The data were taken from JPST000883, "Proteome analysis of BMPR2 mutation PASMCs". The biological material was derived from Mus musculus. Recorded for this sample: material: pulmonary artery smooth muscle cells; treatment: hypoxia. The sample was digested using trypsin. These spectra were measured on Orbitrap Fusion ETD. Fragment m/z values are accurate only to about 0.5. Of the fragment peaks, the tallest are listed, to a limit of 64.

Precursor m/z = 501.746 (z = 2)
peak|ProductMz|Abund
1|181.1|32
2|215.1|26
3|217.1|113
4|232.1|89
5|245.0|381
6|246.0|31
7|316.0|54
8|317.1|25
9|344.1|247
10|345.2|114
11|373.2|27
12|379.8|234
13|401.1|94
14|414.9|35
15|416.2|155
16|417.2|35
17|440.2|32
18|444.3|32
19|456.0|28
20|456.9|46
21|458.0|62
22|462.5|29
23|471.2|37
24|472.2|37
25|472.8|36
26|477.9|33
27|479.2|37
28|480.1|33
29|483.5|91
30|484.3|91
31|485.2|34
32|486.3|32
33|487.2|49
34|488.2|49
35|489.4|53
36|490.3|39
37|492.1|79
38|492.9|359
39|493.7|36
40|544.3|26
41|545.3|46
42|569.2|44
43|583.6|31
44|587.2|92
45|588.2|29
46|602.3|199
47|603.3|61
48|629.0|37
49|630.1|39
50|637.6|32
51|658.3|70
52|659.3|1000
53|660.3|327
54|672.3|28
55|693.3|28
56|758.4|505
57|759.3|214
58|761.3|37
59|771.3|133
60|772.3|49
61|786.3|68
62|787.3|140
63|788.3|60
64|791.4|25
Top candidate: [Acetyl]-MAQVMAPGR
Confidence: 0.40
Close rivals: something else (0.60)
Neutral mass: 1001.477 Da
Peaks accounted for:
- 758.4: y7
- 245.0: b2
- 492.9: p-H2O++
- 379.8: y7++
- 759.3: y7 isotope
- 771.3: b7
- 217.1: a2
- 232.1: y2
- 603.3: b5
- 772.3: b7 isotope
- 472.2: b4
- 444.3: a4
- 373.2: b3
- 215.1: y2-NH3